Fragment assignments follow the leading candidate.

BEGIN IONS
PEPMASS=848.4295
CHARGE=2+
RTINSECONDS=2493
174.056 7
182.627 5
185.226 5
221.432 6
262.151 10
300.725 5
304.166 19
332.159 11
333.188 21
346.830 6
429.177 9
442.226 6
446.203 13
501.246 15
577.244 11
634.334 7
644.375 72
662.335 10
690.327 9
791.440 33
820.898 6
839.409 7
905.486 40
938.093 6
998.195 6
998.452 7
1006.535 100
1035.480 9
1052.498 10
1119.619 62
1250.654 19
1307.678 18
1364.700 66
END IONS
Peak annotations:
  262.15 y2
  304.17 a2
  332.16 b2
  333.19 y3
  446.20 b4
  577.24 b5
  644.38 y6
  662.34 a6
  690.33 b6
  791.44 y7
  905.49 y8
  1006.54 y9
  1052.50 b9
  1119.62 y10
  1250.65 y11
  1307.68 y12
  1364.70 y13
Proposed peptides: {"W(diox)LGGMLTNFPTIASR": "fairly confident, 90%"}
Mods: dioxidation on W1
Molecular formula: C76H118N20O22S
Precursor mass error: -0.3 ppm
Intensity explained: 83%
Order not fixed by the main ion series: W1-L2, P10-I12, S14-R15

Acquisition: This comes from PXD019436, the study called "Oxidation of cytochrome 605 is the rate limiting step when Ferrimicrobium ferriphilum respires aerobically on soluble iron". The biological material was derived from Ferrimicrobium acidiphilum DSM 19497. Digestion protease: trypsin. The instrument in this experiment was Orbitrap Fusion; ions were fragmented by HCD.